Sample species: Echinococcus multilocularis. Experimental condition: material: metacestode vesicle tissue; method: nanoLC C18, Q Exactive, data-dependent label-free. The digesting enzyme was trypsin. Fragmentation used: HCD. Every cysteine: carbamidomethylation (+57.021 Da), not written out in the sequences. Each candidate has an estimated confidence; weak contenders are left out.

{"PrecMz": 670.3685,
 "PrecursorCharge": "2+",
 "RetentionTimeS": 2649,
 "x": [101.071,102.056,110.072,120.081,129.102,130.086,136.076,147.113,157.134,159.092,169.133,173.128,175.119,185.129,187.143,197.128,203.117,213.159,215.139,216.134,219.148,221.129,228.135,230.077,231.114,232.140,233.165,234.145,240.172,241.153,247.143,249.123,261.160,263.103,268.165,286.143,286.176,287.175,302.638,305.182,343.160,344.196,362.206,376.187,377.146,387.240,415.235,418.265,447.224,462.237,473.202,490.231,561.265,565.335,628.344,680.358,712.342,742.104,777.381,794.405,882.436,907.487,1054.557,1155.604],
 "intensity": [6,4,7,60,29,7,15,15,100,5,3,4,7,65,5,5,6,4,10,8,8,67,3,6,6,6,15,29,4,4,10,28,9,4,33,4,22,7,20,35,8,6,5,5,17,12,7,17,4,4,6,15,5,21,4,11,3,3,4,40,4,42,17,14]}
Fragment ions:
  147.113 y1
  234.145 y2
  305.182 y3
  418.265 y4
  565.335 y5
  680.358 y6
  794.405 y7
  907.487 y8
  1054.557 y9
  1155.604 y10
  185.129 b2
  286.176 b3
  129.102 y1-H2O
  130.086 y1-NH3
  216.134 y2-H2O
  287.175 y3-H2O
  777.381 y7-NH3
  268.165 b3-H2O
  415.235 b4-H2O
  157.134 a2
  187.143 internal LT-CO
  197.128 internal LT-H2O
  215.139 internal LT
  221.129 internal TF-CO
  228.135 internal LN
  230.077 internal ND
  231.114 internal TF-H2O
  233.165 internal FL-CO
  249.123 internal TF
  261.160 internal FL
  263.103 internal DF
  343.160 internal LND
  344.196 internal LTF-H2O
  362.206 internal LTF
  376.187 internal DFL
  377.146 internal NDF
  447.224 internal DFLA
  490.231 internal FLND
  120.081 F immonium
Call: ALTFLNDFLASK
Estimated confidence: 99%
Molecular formula: C63H98N14O18
Mass error: +3.1 ppm
Share of listed intensity explained: 83%
Cleavages seen: 10 of 11
Protein: Eukaryotic translation elongation factor 1 (EmuJ_000113800, A0A087VYS3)
Residues: 132-143
Protein's organism: Echinococcus multilocularis
Observed mass: 1338.722 Da